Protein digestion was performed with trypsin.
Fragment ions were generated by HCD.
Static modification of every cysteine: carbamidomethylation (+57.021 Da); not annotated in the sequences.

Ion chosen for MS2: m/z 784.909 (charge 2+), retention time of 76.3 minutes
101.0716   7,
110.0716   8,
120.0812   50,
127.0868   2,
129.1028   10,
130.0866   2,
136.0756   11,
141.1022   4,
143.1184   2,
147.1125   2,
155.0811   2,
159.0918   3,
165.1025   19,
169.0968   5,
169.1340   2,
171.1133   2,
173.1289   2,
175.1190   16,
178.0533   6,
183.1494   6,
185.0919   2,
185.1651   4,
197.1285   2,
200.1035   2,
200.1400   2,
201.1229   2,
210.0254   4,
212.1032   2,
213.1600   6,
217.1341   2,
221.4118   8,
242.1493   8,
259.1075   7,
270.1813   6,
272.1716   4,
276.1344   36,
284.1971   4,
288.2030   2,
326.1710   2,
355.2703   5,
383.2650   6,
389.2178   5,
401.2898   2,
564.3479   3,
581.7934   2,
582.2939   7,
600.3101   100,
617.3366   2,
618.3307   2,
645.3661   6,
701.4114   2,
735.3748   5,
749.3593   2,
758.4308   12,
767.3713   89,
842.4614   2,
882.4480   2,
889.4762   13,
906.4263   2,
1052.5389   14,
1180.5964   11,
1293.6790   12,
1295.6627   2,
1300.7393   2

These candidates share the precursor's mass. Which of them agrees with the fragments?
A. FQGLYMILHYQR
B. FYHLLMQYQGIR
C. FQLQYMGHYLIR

C. b and y ions with a match: 3 for A, 2 for B and 12 for C.

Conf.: 0.99
Fragment matches:
  101.0716 imm(Q)
  110.0716 imm(H)
  120.0812 imm(F)
  136.0756 imm(Y)
  175.1190 y1
  259.1075 b2-NH3
  276.1344 b2
  288.2030 y2
  389.2178 b3
  401.2898 y3
  564.3479 y4
  582.2939 y9-NH3++
  701.4114 y5
  758.4308 y6
  889.4762 y7
  1052.5389 y8
  1180.5964 y9
  1293.6790 y10